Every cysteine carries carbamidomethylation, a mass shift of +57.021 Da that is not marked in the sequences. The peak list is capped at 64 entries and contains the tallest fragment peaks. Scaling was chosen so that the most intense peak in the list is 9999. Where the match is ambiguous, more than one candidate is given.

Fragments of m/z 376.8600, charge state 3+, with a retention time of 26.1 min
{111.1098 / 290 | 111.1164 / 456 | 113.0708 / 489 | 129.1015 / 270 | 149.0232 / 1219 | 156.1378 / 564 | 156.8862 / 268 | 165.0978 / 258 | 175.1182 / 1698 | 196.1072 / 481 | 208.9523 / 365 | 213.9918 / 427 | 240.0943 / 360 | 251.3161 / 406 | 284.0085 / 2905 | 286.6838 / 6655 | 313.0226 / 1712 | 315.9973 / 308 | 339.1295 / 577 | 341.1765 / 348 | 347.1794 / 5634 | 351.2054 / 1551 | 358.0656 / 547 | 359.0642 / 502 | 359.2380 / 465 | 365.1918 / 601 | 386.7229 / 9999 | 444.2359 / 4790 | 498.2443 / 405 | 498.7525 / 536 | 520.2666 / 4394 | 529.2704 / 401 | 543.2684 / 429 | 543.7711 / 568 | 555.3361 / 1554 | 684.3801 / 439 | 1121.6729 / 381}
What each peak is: y1 +R (175.1182)
Candidate: IKDAESFYR [55%]; alternatively GPEGSEARGIR [10%]
Neutral mass: 1127.558 Da

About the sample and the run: The sample is from Homo sapiens. Spectra were acquired by HCD fragmentation.